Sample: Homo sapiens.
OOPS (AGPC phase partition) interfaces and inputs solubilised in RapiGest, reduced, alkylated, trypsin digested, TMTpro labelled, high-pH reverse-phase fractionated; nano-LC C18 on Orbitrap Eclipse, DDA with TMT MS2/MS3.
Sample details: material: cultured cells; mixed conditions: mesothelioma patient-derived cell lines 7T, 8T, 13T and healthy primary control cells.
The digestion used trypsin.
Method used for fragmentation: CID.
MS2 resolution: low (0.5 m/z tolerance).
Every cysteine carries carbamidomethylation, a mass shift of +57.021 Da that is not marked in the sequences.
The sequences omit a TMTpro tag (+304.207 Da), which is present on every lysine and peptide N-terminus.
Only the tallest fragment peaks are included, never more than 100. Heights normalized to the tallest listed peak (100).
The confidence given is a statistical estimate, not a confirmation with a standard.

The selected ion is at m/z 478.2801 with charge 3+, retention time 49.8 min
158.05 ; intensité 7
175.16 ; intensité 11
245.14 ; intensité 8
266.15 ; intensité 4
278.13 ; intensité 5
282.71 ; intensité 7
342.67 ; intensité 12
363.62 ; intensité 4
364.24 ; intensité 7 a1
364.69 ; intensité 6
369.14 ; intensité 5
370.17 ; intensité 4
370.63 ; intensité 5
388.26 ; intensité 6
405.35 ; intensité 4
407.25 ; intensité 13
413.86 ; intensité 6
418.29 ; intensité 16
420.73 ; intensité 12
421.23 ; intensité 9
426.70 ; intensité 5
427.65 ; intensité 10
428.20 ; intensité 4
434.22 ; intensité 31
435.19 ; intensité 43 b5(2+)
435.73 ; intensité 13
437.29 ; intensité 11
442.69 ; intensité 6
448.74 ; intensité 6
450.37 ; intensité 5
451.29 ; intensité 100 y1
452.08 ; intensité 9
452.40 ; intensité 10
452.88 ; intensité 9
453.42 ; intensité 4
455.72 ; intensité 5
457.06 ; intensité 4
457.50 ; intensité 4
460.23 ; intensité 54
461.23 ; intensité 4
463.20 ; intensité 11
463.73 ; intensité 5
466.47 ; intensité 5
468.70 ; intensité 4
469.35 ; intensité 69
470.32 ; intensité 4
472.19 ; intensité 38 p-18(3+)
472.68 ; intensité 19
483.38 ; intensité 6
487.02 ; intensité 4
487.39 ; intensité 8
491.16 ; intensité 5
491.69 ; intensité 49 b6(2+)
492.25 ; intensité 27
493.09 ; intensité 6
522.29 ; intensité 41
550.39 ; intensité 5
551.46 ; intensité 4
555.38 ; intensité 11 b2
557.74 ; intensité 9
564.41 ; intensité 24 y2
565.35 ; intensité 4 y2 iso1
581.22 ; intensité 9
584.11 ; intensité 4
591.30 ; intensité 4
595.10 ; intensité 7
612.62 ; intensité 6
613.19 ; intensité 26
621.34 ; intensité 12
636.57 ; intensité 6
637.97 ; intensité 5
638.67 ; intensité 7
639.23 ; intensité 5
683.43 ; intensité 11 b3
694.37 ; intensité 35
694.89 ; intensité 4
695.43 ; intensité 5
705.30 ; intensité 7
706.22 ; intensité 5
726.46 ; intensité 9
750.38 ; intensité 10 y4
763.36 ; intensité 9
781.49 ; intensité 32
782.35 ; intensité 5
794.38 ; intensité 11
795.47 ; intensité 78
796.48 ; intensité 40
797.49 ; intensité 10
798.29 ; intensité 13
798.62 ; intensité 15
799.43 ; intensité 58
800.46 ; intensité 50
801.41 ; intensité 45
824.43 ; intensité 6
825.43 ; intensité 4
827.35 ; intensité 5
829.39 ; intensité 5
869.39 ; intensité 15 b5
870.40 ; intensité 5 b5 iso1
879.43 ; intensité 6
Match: SYQGELK
P(correct): 90%
Modified residues: only the fixed ones; Chemical formula: C52[13C]14H107N11[15N]4O19; Mass error: -2.4 ppm; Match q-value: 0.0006; Protein: Elongation factor G, mitochondrial (GFM1, Q96RP9); Location: 373-379; Order taken from the database: S1-Y2, G4-E5